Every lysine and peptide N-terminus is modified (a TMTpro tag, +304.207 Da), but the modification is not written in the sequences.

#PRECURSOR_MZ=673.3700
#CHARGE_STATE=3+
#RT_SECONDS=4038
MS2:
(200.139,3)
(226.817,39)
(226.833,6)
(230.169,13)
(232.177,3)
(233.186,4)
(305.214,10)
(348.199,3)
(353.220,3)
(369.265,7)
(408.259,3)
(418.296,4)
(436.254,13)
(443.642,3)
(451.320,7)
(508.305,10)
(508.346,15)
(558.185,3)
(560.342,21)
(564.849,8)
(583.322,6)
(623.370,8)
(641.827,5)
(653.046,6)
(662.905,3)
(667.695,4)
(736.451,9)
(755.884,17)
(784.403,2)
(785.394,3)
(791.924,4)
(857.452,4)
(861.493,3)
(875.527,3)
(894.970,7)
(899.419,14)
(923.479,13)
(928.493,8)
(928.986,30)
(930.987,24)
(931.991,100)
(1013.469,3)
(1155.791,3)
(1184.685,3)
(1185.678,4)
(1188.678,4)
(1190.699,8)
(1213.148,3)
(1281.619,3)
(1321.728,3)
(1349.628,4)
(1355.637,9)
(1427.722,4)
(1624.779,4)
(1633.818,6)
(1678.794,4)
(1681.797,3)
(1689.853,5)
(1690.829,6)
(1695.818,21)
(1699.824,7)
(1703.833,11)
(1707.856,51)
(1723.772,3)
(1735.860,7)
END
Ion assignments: 305.214 is intact tag; 408.259 is a1+; 436.254 is b1+; 451.320 is y1+; 508.346 is y2+; 560.342 is y7++; 583.322 is b2+; 623.370 is y3+; 641.827 is b8++; 667.695 is parent-NH3+++; 736.451 is y4+; 755.884 is b10++; 784.403 is b4+; 791.924 is y11++; 875.527 is y5-NH3+; 899.419 is b5+; 1013.469 is b6+; 1321.728 is y9+
Proposed sequence: MFNSDNLRLDGK (high, 99%)
Elemental formula: C75[13C]14H146N20[15N]4O26S
Calculated mass: 2017.0912 Da
Error: -1.5 ppm
Intensity explained: 24%
Bonds covered: 10 of 11
Observed mass: 2017.088 Da
Order not fixed by the main ion series: L7-R8

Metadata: Proteolysis was carried out with trypsin. Mass spectrometer: Orbitrap Fusion Lumos.